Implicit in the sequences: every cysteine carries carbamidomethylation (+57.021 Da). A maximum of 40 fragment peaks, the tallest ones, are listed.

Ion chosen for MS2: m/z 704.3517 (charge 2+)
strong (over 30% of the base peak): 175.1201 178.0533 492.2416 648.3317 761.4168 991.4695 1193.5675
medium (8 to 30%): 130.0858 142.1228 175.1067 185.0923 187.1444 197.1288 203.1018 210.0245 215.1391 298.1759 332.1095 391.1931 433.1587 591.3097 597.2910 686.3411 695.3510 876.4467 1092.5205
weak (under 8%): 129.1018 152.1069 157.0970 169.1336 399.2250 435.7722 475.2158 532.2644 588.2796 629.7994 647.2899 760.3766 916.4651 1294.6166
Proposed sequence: LTTTDDIGVTTDR
Probability: 0.99
Mods: none
Formula: C57H98N16O25
Calculated mass: 1406.6889 Da
Matched intensity: 81%
Bonds covered: 11 of 12
From protein: SD-repeat containing protein B domain-containing protein (DDB_G0269618, Q55DL3)
Residues: 373-385
Residues the ladder does not order: T11-D12
Peaks accounted for: 175.1201 = y1, 391.1931 = y3, 492.2416 = y4, 591.3097 = y5, 648.3317 = y6, 761.4168 = y7, 876.4467 = y8, 991.4695 = y9, 1092.5205 = y10, 1193.5675 = y11, 597.2910 = y11^2+, 1294.6166 = y12, 215.1391 = b2, 532.2644 = b5, 647.2899 = b6, 760.3766 = b7, 916.4651 = b9, 475.2158 = y4-17, 588.2796 = y11-18^2+, 197.1288 = b2-18, 298.1759 = b3-18, 399.2250 = b4-18, 187.1444 = a2, 695.3510 = precursor-18^2+, 129.1018 = internal GV-28, 157.0970 = internal GV, 175.1067 = internal TT-28, 185.0923 = internal TT-18, 203.1018 = internal TT, 332.1095 = internal TDD, 433.1587 = internal TTDD

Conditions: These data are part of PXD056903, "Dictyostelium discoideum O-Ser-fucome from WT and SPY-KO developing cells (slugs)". The material is from Dictyostelium discoideum. Conditions of this sample: strain: AX3; genotype: wild type; treatment: immunoprecipitation with anti-O-Ser-fucose antibody; extract: anti-FOS immunoprecipitate. Proteolysis: trypsin. The mass spectrometer used was Q Exactive Plus, with HCD as the fragmentation method.